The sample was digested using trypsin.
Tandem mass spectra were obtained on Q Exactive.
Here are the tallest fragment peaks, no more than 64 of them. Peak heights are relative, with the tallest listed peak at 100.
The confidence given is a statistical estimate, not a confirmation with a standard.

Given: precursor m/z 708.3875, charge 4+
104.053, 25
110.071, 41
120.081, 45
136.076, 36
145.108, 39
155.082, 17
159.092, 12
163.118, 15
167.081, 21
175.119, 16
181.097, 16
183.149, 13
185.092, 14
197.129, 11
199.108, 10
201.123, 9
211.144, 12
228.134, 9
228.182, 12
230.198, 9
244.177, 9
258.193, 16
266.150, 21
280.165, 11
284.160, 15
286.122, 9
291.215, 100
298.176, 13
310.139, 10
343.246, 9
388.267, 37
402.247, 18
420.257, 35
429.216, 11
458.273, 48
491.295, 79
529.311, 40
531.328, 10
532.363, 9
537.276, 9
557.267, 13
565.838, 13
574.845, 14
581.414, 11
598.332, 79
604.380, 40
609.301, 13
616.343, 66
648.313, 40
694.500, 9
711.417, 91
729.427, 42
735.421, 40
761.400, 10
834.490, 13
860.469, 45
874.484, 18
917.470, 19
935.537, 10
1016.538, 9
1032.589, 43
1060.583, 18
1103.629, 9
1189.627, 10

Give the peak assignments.
y(1) +K[+144.1021] 291.22, y(2) +E 420.26, y(3) +A 491.30, y(4) +I 604.38, y(5) +M 735.42, y(6) +V 834.49, y(7) +T 935.54, y(8) +P 1032.59, y(9) +A 1103.63, b(1) +[+144.1021]-V 244.18, b(2) +V 343.25, b(3) +D 458.27, b(4) +A 529.31, b(5) +S 616.34, b(6) +I 729.43, b(7) +M 860.47, y(2)-H2O 402.25, b(5)-H2O 598.33, b(6)-H2O 711.42, internal-PS-H2O 167.08, internal-PT-H2O 181.10, internal-PS 185.09, internal-PT 199.11, internal-SI 201.12, internal-NL 228.13, internal-PSV-H2O 266.15, internal-PTV-H2O 280.17, internal-PSV 284.16, internal-PTV 298.18, internal-SIMP 429.22, imm(M) 104.05, cleaved tag 145.11

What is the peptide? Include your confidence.
1) [+144.1021]-VVDASIMPSVVSGNLNAPTVMIAEK[+144.1021]: very strong

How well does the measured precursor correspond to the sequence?
From the calculated m/z, 708.3879, an error of -0.5 ppm follows.

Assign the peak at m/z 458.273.
The peak at m/z 458.273 comes from b(3), that is, the first 3 residues (VVD), charge 1+.